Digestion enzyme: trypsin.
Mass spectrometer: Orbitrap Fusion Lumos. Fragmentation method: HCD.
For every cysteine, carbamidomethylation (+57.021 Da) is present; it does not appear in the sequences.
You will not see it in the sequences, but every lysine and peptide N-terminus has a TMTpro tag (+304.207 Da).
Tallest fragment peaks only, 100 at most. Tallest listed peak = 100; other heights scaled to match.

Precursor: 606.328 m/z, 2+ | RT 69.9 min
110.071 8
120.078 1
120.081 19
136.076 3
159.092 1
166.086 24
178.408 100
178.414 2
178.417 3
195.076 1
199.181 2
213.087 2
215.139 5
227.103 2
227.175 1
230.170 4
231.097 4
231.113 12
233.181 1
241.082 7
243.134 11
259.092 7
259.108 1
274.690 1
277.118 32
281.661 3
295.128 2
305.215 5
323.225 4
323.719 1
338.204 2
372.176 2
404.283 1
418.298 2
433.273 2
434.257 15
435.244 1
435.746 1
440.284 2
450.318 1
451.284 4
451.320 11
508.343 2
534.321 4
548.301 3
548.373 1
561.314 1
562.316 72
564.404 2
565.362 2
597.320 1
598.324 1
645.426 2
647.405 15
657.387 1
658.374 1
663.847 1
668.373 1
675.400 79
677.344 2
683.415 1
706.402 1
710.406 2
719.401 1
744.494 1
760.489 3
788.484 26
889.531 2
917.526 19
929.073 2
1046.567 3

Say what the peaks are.
166.086 = y1 +F; 295.128 = y2 +E; 434.257 = b1 +E; 562.316 = b2 +Q; 675.400 = b3 +I; 788.484 = b4 +L; 917.526 = b5 +E; 1046.567 = b6 +E; 277.118 = y2-H2O; 657.387 = b3-H2O; 658.374 = b3-NH3; 534.321 = a2; 647.405 = a3; 760.489 = a4; 889.531 = a5; 597.320 = prec-H2O 2+; 199.181 = internal-IL-CO; 215.139 = internal-LE-CO; 227.175 = internal-IL; 231.097 = internal-EE-CO; 241.082 = internal-EE-H2O; 243.134 = internal-LE; 259.092 = internal-EE; 372.176 = internal-LEE; 120.081 = imm F; 305.215 = cleaved tag

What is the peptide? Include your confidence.
EQILEEF
Certainty: high, 95%

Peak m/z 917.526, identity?
mz=917.526; ion=b5; description=the first 5 residues (EQILE), charge 1+